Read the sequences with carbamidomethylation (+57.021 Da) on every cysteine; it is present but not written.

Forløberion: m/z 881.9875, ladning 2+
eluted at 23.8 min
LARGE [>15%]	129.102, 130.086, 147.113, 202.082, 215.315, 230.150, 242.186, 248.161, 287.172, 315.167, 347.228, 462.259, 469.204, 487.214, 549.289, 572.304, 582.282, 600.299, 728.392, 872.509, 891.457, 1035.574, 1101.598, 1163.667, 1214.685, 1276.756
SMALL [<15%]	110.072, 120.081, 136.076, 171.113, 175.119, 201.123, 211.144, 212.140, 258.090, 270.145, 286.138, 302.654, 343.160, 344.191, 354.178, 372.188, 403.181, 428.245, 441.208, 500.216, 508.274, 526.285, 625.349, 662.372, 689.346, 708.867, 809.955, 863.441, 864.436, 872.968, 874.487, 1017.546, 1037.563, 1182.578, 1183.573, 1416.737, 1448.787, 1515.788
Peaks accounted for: 147.113 (y1) | 248.161 (y2) | 347.228 (y3) | 462.259 (y4) | 549.289 (y5) | 662.372 (y6) | 872.509 (y8) | 1035.574 (y9) | 1163.667 (y10) | 1276.756 (y11) | 1448.787 (y13) | 809.955 (y15++) | 202.082 (b3) | 315.167 (b4) | 372.188 (b5) | 487.214 (b6) | 600.299 (b7) | 728.392 (b8) | 891.457 (b9) | 1101.598 (b11) | 1214.685 (b12) | 1416.737 (b14) | 708.867 (b14++) | 129.102 (y1-H2O) | 130.086 (y1-NH3) | 230.150 (y2-H2O) | 428.245 (y8-NH3++) | 354.178 (b5-H2O) | 469.204 (b6-H2O) | 287.172 (a4) | 344.191 (a5) | 572.304 (a7) | 171.113 (internal GL) | 201.123 (internal IS) | 211.144 (internal PL) | 242.186 (internal LK) | 286.138 (internal LGD) | 343.160 (internal GLGD) | 403.181 (internal SDVT) | 526.285 (internal PLISD) | 136.076 (imm Y)
Proposed sequence: SGGLGDLKYPLISDVTK - 99%
Precursor mass error: +5.2 ppm
Bond coverage: 14 of 16
Protein match: 2-Cys peroxiredoxin BAS1, chloroplastic (LOC100823900, I1IAA5)
Residues: 155-171
Precursor neutral mass: 1761.960 Da
Order not shown by the fragments: S1-G2, P10-L11

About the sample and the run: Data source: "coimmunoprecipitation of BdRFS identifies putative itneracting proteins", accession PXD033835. The sample comes from Brachypodium distachyon. The sample: material: leaf; health: healthy; extract: co-immunoprecipitation eluate, in-gel trypsin digest. Proteins were digested with trypsin. Run on Q Exactive HF, fragmented with HCD.